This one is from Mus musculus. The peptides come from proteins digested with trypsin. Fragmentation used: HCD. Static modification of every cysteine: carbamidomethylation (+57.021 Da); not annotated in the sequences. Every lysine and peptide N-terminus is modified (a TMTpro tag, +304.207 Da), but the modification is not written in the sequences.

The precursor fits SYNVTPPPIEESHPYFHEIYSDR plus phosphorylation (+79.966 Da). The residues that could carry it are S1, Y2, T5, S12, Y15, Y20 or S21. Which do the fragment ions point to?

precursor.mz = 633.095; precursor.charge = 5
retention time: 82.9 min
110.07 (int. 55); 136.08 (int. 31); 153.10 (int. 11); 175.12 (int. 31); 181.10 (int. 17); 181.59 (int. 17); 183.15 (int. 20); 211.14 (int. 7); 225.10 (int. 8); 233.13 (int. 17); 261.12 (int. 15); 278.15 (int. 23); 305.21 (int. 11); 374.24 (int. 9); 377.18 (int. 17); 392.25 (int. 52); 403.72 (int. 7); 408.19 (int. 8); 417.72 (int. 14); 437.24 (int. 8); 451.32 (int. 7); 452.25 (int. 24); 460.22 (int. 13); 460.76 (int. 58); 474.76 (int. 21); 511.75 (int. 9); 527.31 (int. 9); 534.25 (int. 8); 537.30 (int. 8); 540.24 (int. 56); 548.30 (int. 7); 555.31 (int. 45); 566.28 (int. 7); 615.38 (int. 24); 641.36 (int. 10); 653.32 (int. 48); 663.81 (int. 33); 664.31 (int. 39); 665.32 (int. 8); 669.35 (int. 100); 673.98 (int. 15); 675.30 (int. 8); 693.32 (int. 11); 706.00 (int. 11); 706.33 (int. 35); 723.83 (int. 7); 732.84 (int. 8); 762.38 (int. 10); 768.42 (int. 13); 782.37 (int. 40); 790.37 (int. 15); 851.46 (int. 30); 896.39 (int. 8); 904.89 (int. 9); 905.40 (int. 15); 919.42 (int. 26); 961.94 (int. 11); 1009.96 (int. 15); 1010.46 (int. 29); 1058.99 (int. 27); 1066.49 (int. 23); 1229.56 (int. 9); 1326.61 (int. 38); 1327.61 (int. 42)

The location is T5: SYNVT[Phospho]PPPIEESHPYFHEIYSDR. With the modification on T5 there is a fit to b2 at 555.31, b3 at 669.35 and b4 at 768.42; with it on Y2 there is not. Fits T5, not S1: b1 at 392.25, b2 at 555.31 and b3 at 669.35. Supporting ion data: y17^3 at 706.00, y14^2 at 904.89 and y16^2 at 1009.96. Fit: T5, not S12.

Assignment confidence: near certain
Interpreted peaks: 110.07 is immonium H | 136.08 is immonium Y | 175.12 is y1 | 183.15 is int(PI-CO) | 211.14 is int(PI) | 225.10 is int(SH) | 233.13 is int(PY-CO) | 261.12 is int(PY) | 305.21 is tag ion | 377.18 is y3 | 392.25 is b1 | 408.19 is int(PYF) | 437.24 is int(PPIE) | 460.22 is y7^2 | 527.31 is a2 | 537.30 is b2-H2O | 540.24 is y4 | 555.31 is b2 | 566.28 is int(PPIEE) | 641.36 is a3 | 653.32 is y5 | 663.81 is y10^2 | 664.31 is y10^2+i | 669.35 is b3 | 693.32 is int(PIEESH) | 706.00 is y17^3 | 768.42 is b4 | 782.37 is y6 | 851.46 is b5-H3PO4 | 896.39 is y14-NH3^2 | 904.89 is y14^2 | 905.40 is y14^2+i | 919.42 is y7 | 1009.96 is y16^2 | 1010.46 is y16^2+i | 1066.49 is y8 | 1229.56 is y9 | 1326.61 is y10 | 1327.61 is y10+i